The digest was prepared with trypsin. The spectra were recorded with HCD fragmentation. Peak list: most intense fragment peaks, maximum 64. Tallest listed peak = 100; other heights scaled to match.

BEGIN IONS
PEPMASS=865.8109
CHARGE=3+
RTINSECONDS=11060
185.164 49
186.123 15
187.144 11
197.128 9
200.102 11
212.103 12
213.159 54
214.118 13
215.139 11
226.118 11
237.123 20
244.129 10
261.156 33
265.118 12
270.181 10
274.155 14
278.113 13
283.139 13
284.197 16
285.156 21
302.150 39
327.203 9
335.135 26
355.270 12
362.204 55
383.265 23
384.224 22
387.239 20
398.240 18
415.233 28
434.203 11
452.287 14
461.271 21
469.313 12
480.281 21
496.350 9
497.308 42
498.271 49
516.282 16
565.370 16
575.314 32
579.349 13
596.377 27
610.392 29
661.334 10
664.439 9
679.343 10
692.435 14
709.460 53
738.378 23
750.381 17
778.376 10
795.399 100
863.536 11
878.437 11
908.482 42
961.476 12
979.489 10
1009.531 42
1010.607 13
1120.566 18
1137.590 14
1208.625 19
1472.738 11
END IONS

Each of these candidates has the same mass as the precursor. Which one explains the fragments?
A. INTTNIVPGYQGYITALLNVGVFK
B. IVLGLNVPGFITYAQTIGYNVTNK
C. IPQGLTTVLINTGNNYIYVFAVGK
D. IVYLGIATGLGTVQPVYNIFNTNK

B, IVLGLNVPGFITYAQTIGYNVTNK. Matched fragment ions of the b and y series: 1 for A, 18 for B, 1 for C and 3 for D.

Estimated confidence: near certain, 99%
Fragment assignments: 261.156 [y_2+]; 362.204 [y_3+]; 461.271 [y_4+]; 575.314 [y_5+]; 738.378 [y_6+]; 795.399 [y_7+]; 908.482 [y_8+]; 1009.531 [y_9+]; 1137.590 [y_10+]; 1208.625 [y_11+]; 1472.738 [y_13+]; 213.159 [b_2+]; 383.265 [b_4+]; 496.350 [b_5+]; 610.392 [b_6+]; 709.460 [b_7+]; 863.536 [b_9+]; 1010.607 [b_10+]; 244.129 [y_2-NH3+]; 778.376 [y_7-NH3+]; 1120.566 [y_10-NH3+]; 692.435 [b_7-NH3+]; 185.164 [a_2+]; 355.270 [a_4+]; 186.123 [internal NV-CO]; 187.144 [internal IT-CO]; 197.128 [internal VP]; 200.102 [internal AQ]; 214.118 [internal NV]; 215.139 [internal IT]; 237.123 [internal TY-CO]; 265.118 [internal TY]; 270.181 [internal VLG]; 278.113 [internal YN]; 284.197 [internal LGL]; 285.156 [internal GLN]; 302.150 [internal PGF]; 327.203 [internal LNV]; 335.135 [internal GYN]; 384.224 [internal GLNV]; 398.240 [internal LGLN]; 415.233 [internal PGFI]; 434.203 [internal GYNV]; 516.282 [internal PGFIT]; 679.343 [internal PGFITY]